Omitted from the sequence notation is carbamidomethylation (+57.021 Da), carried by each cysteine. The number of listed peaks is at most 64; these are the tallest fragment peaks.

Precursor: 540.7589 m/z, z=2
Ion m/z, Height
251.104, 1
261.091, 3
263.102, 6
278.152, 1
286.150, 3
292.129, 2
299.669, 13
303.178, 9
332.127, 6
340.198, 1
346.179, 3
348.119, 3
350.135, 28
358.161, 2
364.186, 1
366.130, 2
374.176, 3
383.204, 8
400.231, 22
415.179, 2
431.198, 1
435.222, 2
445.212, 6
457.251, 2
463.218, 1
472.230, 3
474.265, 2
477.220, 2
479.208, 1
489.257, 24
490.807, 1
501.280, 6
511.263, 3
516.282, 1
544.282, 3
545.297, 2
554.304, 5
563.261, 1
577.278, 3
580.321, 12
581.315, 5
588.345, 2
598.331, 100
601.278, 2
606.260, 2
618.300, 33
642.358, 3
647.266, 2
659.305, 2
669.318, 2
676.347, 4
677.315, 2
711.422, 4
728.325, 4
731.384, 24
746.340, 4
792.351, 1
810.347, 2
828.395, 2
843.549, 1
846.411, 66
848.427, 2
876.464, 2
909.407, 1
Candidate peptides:
1) SFDIEWGAR - very high
Modifications: none
Molecular formula: C49H69N13O15
Calculated mass: 1079.5036 Da
Precursor error: -0.3 ppm
Cleavages seen: 5 of 8
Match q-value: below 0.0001
Species: Myxococcus xanthus
Matched peaks:
263.102: int(FD)
286.150: y3-NH3
303.178: y3
332.127: b3-H2O
350.135: b3
358.161: int(DIE)
435.222: a4
445.212: b4-H2O
463.218: b4
472.230: y4-NH3
489.257: y4
601.278: y5-NH3
618.300: y5
731.384: y6
828.395: y7-H2O
846.411: y7
Another precursor seems to contribute: LMEAVDSYIPTPQR/3 at m/z 540.61, with b3 374.176, y3 400.231, y4 501.280, b5 544.282, y5 598.331, b6 659.305, b7 746.340, b8 909.407

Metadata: Sample species: Myxococcus xanthus. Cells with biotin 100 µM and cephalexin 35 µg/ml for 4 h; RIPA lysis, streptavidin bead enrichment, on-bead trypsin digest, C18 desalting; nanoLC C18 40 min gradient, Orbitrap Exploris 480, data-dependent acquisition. The sample: material: cells; treatment: biotin 100 µM and cephalexin 35 µg/ml; time: 4 h; medium: 1% CTT liquid medium; extract: streptavidin enrichment of biotinylated proteins, on-bead tryptic digest. The protease used was trypsin. Spectra from Orbitrap Exploris 480, fragmentation method HCD.